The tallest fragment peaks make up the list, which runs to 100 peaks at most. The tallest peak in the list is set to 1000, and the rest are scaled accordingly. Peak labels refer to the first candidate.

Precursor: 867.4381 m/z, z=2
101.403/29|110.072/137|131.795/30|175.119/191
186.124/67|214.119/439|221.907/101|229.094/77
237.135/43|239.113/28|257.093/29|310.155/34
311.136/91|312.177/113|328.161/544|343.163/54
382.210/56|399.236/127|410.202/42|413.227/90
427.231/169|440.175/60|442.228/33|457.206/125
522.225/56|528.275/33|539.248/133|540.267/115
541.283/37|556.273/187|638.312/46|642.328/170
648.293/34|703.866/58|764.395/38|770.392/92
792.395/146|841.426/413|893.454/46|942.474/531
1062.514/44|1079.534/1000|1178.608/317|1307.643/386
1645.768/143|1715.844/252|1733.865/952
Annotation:
y1+: 175.119
y2+: 312.177
y3+: 413.227
y4+: 541.283
y5+: 642.328
y6+: 770.392
y7+: 841.426
y8+: 942.474
y9+: 1079.534
y9++: 540.267
y10+: 1178.608
y11+: 1307.643
y12++: 703.866
b2+: 214.119
b3+: 328.161
b4+: 427.231
b5+: 556.273
b7+: 792.395
b8+: 893.454
y9-NH3+: 1062.514
b3-H2O+: 310.155
b3-NH3+: 311.136
b4-NH3+: 410.202
b5-NH3+: 539.248
b6-NH3+: 638.312
a2+: 186.124
a4+: 399.236
a5+: 528.275
prec+: 1733.865
internal-NN: 229.094
internal-VH: 237.135
internal-HT: 239.113
internal-NVE: 343.163
internal-NVEV: 442.228
internal-NNVE: 457.206
immonium H: 110.072
Possible peptides:
1) VNNVEVHTAQTQTHR (confidence 99%)
Modified residues: none | Chemical formula: C71H116N26O25 | Theoretical neutral mass: 1732.8605 Da | Precursor error: +0.7 ppm | Share of listed intensity explained: 90% | Bonds covered: 13 of 14 | Precursor neutral mass: 1732.862 Da | Residues the ladder does not order: V1-N2

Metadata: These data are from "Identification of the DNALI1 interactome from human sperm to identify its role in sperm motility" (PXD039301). The biological material was derived from Homo sapiens. Sperm lysed in RIPA buffer, immunoprecipitated with anti-DNALI1 or IgG on protein A/G beads, separated by SDS-PAGE, silver stained, in-gel trypsin digested; nanoLC C18 95-min gradient, Orbitrap HCD DDA. The sample: material: sperm; treatment: IgG control immunoprecipitation; extract: immunoprecipitate, in-gel digest. Enzyme used for proteolysis: trypsin. Measured on Orbitrap Fusion. Multiply charged fragments may be listed at their singly charged m/z, since the data were charge-deconvoluted.